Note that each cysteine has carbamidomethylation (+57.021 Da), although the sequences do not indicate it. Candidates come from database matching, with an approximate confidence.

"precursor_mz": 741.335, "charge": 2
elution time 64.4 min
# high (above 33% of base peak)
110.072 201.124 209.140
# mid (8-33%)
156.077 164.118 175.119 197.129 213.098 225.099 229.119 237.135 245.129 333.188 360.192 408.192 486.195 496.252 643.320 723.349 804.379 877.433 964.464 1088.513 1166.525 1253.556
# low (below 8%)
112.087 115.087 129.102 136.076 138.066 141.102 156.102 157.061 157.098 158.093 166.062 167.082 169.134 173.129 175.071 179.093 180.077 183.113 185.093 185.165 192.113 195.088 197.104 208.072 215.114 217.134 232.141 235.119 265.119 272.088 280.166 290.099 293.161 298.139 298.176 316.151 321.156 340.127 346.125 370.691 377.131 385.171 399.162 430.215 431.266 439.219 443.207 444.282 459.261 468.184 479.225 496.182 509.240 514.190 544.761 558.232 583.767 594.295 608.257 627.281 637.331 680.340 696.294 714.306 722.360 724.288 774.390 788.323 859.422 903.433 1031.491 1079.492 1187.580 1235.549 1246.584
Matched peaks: 201.12 a(2); 110.07 imm(H); 229.12 b(2); 964.46 y(8); 175.12 y(1); 1253.56 y(11); 245.13 internal PF; 496.25 y(4); 877.43 y(7); 643.32 y(5); 225.10 internal SH; 333.19 y(3); 1166.53 y(10); 723.35 y(6)-NH3; 408.19 internal PFY; 627.28 y(11)++; 197.10 internal SH-CO; 1079.49 y(9); 298.14 b(3)-H2O; 158.09 y(1)-NH3; 217.13 internal PF-CO; 136.08 imm(Y); 232.14 y(2); 290.10 internal SSD; 272.09 internal SSD-H2O; 430.22 y(7)-H2O++; 370.69 y(6)++; 316.15 b(3); 175.07 internal SS; 235.12 internal HP; 439.22 y(7)++; 724.29 b(7)-H2O; 112.09 imm(R-NH3); 479.23 y(4)-NH3; 722.36 y(6)-H2O; 1235.55 y(11)-H2O; 377.13 internal SSDS; 859.42 y(7)-H2O; 509.24 internal PFYT; 265.12 internal YT; 215.11 y(2)-NH3; 340.13 internal DSH; 157.06 internal SS-H2O; 583.77 y(10)++; 385.17 b(4)-H2O
Assignment: DISSDSHPFYTGR (confidence 0.99)
Elemental formula: C64H92N18O23; Matched intensity: 56%; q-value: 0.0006; Protein match: Large ribosomal subunit protein bL31B (rpmE2, P66195); Species: Staphylococcus aureus; Observed mass: 1480.655 Da; Specificity: one end was not made by the enzyme; Order not shown by the fragments: D1-I2

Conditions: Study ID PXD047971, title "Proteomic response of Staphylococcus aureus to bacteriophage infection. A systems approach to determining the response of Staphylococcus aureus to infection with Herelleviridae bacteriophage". The sample comes from Staphylococcus aureus. The sample: strain: SA191REV (sequence type 239); material: cells; medium: LB. Peptides were generated by digestion with trypsin. The experiment used Q Exactive HF as its mass spectrometer.